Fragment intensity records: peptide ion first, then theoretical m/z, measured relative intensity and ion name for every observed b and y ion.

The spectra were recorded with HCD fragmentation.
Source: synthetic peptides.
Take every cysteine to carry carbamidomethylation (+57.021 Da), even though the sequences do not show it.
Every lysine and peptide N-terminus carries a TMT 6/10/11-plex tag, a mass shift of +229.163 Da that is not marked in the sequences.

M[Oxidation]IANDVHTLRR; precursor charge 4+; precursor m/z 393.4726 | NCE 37
  [175.119,400] = y1
  [228.142,30] = y5+++
  [261.165,10] = y6+++
  [273.180,50] = y4++
  [341.709,250] = y5++
  [377.206,999] = b1
  [391.243,480] = y6++
  [444.304,30] = y3
  [448.757,120] = y7++
  [490.290,470] = b2
  [505.778,270] = y8++
  [541.297,70] = y9++
  [545.352,80] = y4
  [561.327,50] = b3
  [675.370,20] = b4
  [682.411,30] = y5
  [790.397,10] = b5

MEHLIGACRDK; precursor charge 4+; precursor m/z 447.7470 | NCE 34
  [314.160,410] = b3++
  [361.211,40] = b1
  [370.702,90] = b4++
  [376.276,80] = y1
  [404.221,10] = y4++
  [427.244,10] = b5++
  [433.578,20] = y9+++
  [439.739,30] = y5++
  [455.755,10] = b6++
  [468.250,719] = y6++
  [490.253,400] = b2
  [524.792,999] = y7++
  [581.334,310] = y8++
  [627.312,360] = b3
  [740.396,30] = b4

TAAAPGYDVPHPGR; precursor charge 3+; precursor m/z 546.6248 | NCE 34
  [175.119,40] = y1
  [232.140,10] = y2
  [233.630,100] = y4++
  [282.156,370] = y5++
  [329.193,390] = y3
  [331.218,20] = b1
  [331.690,60] = y6++
  [389.204,20] = y7++
  [402.255,50] = b2
  [466.252,100] = y4
  [470.735,20] = y8++
  [473.292,230] = b3
  [544.329,939] = b4
  [547.773,110] = y10++
  [563.305,999] = y5
  [655.341,20] = b11++
  [662.373,90] = y6
  [698.403,180] = b6
  [777.400,90] = y7
  [861.467,20] = b7
  [940.464,20] = y8
  [976.494,240] = b8
  [997.485,40] = y9
  [1075.562,50] = b9
  [1094.538,10] = y10

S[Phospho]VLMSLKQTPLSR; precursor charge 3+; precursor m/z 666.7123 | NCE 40
  [175.119,999] = y1
  [262.151,120] = y2
  [397.169,390] = b1
  [472.288,549] = y4
  [496.237,50] = b2
  [529.830,150] = y7++
  [573.336,230] = y5
  [586.372,210] = y8++
  [609.321,120] = b3
  [629.888,340] = y9++
  [649.371,160] = b7++
  [695.408,340] = y10++
  [701.394,230] = y6
  [713.401,110] = b8++
  [740.362,80] = b4
  [751.950,290] = y11++
  [763.924,40] = b9++
  [801.484,180] = y12++
  [1058.652,70] = y7
  [1258.768,60] = y9
  [1389.809,40] = y10

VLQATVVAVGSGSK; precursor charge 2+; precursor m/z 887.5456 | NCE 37
  [329.239,999] = b1
  [376.276,839] = y1
  [442.323,629] = b2
  [463.308,150] = y2
  [520.329,290] = y3
  [567.340,30] = y10++
  [570.381,809] = b3
  [607.361,290] = y4
  [641.418,480] = b4
  [664.383,839] = y5
  [742.466,669] = b5
  [763.451,470] = y6
  [834.488,649] = y7
  [841.534,490] = b6
  [933.557,519] = y8
  [940.603,480] = b7
  [1011.640,390] = b8
  [1032.625,210] = y9
  [1110.708,150] = b9
  [1133.673,230] = y10
  [1167.730,40] = b10
  [1204.710,220] = y11
  [1332.768,150] = y12
  [1445.853,150] = y13

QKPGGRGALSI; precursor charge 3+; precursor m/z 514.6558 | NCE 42
  [132.102,465] = y1
  [219.134,620] = y2
  [435.284,86] = b4++
  [463.795,190] = b5++
  [570.356,241] = b7++
  [592.869,482] = y10++
  [605.875,172] = b8++
  [673.399,86] = y7
  [705.933,86] = b10++
  [730.421,103] = y8
  [827.473,999] = y9

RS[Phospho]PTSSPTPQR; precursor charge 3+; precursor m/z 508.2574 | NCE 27
  [175.119,110] = y1
  [193.639,30] = b1++
  [277.138,999] = b2++
  [299.669,70] = y5++
  [343.185,20] = y6++
  [376.189,110] = b4++
  [400.230,70] = y3
  [419.705,70] = b5++
  [463.221,90] = b6++
  [485.751,759] = y9++
  [501.278,20] = y4
  [511.747,10] = b7++
  [553.270,130] = b2
  [562.271,80] = b8++
  [598.331,330] = y5
  [674.827,70] = b10++
  [685.363,180] = y6
  [772.395,190] = y7
  [873.442,30] = y8
  [970.495,200] = y9

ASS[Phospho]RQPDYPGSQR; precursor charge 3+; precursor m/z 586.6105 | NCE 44
  [175.119,839] = y1
  [272.646,80] = y5++
  [301.207,280] = b1
  [303.178,90] = y2
  [388.239,110] = b2
  [390.210,70] = y3
  [447.231,200] = y4
  [544.284,989] = y5
  [707.347,999] = y6
  [711.339,30] = b4
  [822.374,120] = y7
  [919.427,280] = y8
  [1047.485,40] = y9

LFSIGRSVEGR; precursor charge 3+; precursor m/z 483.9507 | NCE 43
  [175.119,410] = y1
  [232.140,999] = y2
  [343.254,529] = b1
  [352.196,30] = y6++
  [361.183,200] = y3
  [380.707,50] = y7++
  [437.249,30] = y8++
  [452.284,180] = b6++
  [460.251,160] = y4
  [480.765,70] = y9++
  [490.323,589] = b2
  [495.800,80] = b7++
  [547.283,460] = y5
  [554.299,200] = y10++
  [577.355,789] = b3
  [609.856,140] = b9++
  [638.367,110] = b10++
  [690.439,90] = b4
  [747.460,60] = b5